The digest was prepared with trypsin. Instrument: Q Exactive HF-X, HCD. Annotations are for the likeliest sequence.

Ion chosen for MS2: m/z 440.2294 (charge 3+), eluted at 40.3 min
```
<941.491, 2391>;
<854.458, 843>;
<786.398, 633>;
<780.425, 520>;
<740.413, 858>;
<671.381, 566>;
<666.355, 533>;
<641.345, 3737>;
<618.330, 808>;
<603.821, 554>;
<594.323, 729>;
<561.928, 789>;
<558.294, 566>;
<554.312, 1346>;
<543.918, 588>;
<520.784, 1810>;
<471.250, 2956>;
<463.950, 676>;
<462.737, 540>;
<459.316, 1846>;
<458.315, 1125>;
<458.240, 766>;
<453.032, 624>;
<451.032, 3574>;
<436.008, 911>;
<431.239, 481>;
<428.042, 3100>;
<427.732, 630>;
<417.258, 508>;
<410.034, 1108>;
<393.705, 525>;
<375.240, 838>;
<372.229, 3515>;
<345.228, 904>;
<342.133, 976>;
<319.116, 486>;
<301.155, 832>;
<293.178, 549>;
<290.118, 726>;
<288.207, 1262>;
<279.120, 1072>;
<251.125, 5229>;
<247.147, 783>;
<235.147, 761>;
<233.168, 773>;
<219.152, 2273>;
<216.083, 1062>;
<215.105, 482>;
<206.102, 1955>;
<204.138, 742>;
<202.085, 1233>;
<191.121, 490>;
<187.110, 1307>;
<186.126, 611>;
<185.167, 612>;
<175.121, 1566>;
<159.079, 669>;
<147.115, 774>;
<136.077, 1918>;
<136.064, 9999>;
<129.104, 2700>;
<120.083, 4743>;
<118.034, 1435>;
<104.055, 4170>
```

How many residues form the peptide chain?
The peptide is 11 residues long.

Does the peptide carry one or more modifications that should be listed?
No.

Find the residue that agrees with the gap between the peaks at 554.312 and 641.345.
The gap amounts to 87.033; the matching residue is serine (S) at residue mass 87.032.

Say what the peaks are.
Imm-M (104.055), Imm-F (120.083), y1 (175.121), a2 (251.125), b2 (279.120), y2 (288.207), int VSN (301.155), y7^2+ (427.732), y8-NH3^2+ (462.737), y8^2+ (471.250), y9^2+ (520.784), y4 (554.312), y10^2+ (594.323), y5 (641.345), y6 (740.413), y7 (854.458), y8 (941.491)

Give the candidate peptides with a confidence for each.
MFVSNVSHELR (very high)